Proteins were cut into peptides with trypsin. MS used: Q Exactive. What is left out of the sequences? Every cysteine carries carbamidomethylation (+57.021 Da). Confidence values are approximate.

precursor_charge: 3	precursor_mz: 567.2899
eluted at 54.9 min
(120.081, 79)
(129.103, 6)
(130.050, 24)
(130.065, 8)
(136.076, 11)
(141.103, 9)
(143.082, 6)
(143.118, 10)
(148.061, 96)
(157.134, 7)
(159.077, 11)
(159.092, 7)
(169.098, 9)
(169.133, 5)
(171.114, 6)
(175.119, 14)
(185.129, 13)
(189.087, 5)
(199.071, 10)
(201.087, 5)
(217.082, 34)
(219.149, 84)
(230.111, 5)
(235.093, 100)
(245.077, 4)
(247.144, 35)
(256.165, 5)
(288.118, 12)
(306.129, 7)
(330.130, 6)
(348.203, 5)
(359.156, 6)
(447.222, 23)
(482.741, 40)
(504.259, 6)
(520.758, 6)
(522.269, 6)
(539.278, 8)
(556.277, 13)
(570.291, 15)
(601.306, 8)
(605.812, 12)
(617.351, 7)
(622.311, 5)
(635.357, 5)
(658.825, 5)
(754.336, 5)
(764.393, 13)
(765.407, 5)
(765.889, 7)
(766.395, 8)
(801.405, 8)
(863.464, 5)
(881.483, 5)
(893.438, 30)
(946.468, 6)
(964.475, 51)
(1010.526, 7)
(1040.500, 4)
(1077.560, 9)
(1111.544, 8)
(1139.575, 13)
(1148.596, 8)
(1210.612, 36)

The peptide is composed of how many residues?
16 amino acid residues.

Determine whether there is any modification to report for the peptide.
No, none.

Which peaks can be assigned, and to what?
148.061 = y1 | 235.093 = y2 | 306.129 = y3 | 247.144 = b2 | 881.483 = b8 | 1010.526 = b9 | 1139.575 = b10 | 570.291 = b10++ | 1210.612 = b11 | 605.812 = b11++ | 130.050 = y1-H2O | 217.082 = y2-H2O | 288.118 = y3-H2O | 359.156 = y4-H2O | 219.149 = a2 | 143.082 = internal-AA | 157.134 = internal-AL-CO | 159.077 = internal-AS | 185.129 = internal-AL | 201.087 = internal-EA | 256.165 = internal-ALA | 330.130 = internal-EEA | 348.203 = internal-PIH | 522.269 = internal-PIHSS | 120.081 = immonium F

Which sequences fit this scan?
{"VFPIHSSIEEALAASE": "secure"}

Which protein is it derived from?
Anti-sigma factor antagonist (FRAAL6574, Q0RBI8), residues 98 to 113.

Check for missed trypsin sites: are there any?
No.

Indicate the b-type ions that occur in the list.
b2, b8, b9, b10 and b11.